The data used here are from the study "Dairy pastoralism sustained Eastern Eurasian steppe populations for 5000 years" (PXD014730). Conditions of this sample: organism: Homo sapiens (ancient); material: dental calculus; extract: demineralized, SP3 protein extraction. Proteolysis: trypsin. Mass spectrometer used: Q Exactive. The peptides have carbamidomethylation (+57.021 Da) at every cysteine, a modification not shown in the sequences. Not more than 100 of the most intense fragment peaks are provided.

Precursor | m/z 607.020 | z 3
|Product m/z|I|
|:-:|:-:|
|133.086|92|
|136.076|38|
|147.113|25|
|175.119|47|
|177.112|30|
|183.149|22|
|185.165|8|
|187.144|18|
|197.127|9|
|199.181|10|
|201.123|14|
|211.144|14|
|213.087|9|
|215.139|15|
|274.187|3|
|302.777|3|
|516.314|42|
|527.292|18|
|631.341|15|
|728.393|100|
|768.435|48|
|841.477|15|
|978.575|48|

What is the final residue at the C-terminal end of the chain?
R = arginine.

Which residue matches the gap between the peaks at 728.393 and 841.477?
Gap of 113.084 observed, consistent with residue mass 113.084 for leucine or isoleucine (L/I).

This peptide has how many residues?
Number of residues: 17.

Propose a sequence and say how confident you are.
AALRDAVAPLLPDLEVR
Certainty: 99%

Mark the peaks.
728.393 y6 | 768.435 b8 | 978.575 b10 | 175.119 y1 | 516.314 y4 | 183.149 internal-PL-CO | 527.292 b5 | 841.477 y7 | 631.341 y5 | 211.144 internal-PL | 213.087 internal-PD | 274.187 y2